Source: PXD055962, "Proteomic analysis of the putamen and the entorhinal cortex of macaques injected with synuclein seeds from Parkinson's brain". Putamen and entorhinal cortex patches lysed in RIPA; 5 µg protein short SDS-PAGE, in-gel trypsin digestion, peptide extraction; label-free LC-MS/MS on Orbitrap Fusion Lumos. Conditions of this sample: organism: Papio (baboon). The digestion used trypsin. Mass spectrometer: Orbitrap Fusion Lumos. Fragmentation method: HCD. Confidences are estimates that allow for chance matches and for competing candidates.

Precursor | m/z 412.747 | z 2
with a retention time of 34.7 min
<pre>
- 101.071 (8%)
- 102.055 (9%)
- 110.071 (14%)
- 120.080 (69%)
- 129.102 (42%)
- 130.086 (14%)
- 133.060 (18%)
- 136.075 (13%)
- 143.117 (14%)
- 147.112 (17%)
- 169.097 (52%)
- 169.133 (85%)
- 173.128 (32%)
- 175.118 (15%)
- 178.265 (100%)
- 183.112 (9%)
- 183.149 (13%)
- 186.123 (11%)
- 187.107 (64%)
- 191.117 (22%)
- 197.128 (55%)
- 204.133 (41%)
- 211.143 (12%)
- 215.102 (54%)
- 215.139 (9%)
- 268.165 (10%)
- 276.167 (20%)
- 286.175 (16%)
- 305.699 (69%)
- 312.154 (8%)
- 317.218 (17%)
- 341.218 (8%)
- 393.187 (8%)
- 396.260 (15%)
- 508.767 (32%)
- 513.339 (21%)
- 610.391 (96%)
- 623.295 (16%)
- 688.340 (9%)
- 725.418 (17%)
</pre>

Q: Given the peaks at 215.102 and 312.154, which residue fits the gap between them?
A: Here the gap is 97.052, a match for proline (P) with its residue mass of 97.053.

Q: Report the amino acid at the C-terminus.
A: That is lysine (K).

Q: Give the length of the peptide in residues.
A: The peptide has 8 residues.

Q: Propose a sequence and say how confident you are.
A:
1. VDPVPLGK (prob. 99%)

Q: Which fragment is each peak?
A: y1-H2O 129.102 | y1-NH3 130.086 | y1 147.112 | y2-H2O 186.123 | a2 187.107 | y2 204.133 | b2 215.102 | internal-PLG 268.165 | y6^2 305.699 | b3 312.154 | y3 317.218 | y4-H2O 396.260 | y5 513.339 | y6 610.391 | y7 725.418

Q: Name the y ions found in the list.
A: y1, y2, y3, y5, y6 and y7.